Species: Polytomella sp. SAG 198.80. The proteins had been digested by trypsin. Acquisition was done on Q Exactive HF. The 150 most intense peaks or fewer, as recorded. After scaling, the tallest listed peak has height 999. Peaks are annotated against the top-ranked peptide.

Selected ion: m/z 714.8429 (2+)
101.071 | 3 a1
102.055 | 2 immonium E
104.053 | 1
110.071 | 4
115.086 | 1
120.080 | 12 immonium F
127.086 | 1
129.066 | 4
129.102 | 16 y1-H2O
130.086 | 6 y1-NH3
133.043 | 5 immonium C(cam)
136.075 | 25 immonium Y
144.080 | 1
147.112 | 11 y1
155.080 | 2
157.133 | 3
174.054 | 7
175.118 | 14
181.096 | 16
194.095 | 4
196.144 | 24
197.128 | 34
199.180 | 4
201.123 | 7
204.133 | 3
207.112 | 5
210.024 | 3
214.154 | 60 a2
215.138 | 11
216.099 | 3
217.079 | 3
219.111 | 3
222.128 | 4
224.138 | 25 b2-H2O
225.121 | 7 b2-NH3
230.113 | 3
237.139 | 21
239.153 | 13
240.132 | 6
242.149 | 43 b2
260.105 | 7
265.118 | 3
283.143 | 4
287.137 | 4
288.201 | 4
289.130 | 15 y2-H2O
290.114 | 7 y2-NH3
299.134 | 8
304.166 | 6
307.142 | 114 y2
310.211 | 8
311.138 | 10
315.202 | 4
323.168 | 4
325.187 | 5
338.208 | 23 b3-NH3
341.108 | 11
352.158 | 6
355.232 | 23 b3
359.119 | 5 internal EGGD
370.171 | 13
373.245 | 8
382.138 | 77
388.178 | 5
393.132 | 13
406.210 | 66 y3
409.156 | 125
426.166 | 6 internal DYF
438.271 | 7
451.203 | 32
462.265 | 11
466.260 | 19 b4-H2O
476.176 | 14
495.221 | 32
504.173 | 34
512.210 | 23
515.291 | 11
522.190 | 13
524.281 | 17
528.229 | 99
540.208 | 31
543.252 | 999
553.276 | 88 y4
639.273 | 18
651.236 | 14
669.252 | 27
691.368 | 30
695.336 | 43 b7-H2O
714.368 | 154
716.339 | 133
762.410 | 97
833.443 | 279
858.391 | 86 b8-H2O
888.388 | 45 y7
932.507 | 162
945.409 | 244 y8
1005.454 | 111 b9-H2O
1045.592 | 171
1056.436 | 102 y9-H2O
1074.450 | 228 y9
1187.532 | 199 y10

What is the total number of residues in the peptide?
Residue count: 12.

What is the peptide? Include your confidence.
#1 QLIEGGDYFVC(cam)K, probability 99%